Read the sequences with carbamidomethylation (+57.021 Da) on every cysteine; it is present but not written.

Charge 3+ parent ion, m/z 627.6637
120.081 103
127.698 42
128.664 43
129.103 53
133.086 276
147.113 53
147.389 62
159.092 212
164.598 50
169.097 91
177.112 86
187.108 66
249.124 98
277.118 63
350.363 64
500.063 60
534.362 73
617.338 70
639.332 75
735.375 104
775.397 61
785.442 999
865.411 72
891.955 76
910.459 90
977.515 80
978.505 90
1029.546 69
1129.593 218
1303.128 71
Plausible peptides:
1. VDLTSHVTGWPADILEK (probable)
Chemical formula: C85H133N21O27
Error: +0.7 ppm
Share of listed intensity explained: 52%
Bonds covered: 4 of 16
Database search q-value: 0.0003
From protein: WW domain-containing adapter protein with coiled-coil homolog isoform X1 (LOC113495976, A0A7E5VR94)
Species: Trichoplusia ni
Neutral mass: 1879.969 Da
Residues whose order the peaks leave open: V1-V7, T8-G9, P11-E16
Matched peaks:
y1+ +K	147.113
y7+	785.442
y10+ +TGW	1129.593
b9+	910.459
y1-H2O+	129.103
a2+	187.108
internal PA	169.097
internal PADILE	639.332
imm W	159.092

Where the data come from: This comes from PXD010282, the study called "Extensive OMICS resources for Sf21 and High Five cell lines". The study covers Spodoptera frugiperda and Trichoplusia ni. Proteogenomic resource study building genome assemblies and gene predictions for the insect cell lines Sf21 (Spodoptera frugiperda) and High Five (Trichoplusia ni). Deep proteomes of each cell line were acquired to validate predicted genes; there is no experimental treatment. Sample conditions: strain: High Five; material: cells; extract: tryptic peptides, high pH reversed-phase prefractionated; method: MaxQuant Andromeda peak list, HCD FTMS. Digest: trypsin. Processing: isotope clusters collapsed and converted to charge 1; other peaks left as measured.